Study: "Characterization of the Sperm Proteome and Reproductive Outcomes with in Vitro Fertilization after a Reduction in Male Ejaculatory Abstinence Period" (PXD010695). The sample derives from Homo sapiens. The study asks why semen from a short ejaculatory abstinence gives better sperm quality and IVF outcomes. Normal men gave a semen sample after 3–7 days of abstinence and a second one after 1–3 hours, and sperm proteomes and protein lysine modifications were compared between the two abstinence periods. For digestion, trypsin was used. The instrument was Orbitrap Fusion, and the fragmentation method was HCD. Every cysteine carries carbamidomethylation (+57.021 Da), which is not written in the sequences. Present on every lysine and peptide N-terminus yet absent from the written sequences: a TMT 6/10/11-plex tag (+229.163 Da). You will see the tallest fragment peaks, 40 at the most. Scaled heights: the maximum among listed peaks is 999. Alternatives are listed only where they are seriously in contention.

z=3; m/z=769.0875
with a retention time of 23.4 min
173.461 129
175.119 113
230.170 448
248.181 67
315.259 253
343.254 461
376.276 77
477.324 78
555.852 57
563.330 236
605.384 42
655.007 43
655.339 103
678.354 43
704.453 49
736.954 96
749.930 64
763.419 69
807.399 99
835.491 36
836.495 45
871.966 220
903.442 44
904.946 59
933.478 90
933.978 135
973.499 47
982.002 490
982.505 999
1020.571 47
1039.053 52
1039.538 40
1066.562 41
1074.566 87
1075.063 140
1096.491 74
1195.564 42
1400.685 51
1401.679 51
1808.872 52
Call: LPPKSEVSSDEDIQFR
Chance of being right: 99%
Theoretical neutral mass: 2304.2367 Da; Intensity explained: 73%; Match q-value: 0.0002; Order not shown by the fragments: P3-E6, S8-D10, I13-F15
Annotated peaks:
  175.12 y1
  563.33 y4
  678.35 y5
  807.40 y6
  1096.49 y9
  1195.56 y10
  933.48 y14++
  982.00 y15++
  655.01 y15+++
  343.25 b1
  555.85 b6++
  605.38 b7++
  749.93 b10++
  871.97 b12++
  315.26 a1
  230.17 whole tag
  933.98 y14++ 13C
  982.51 y15++ 13C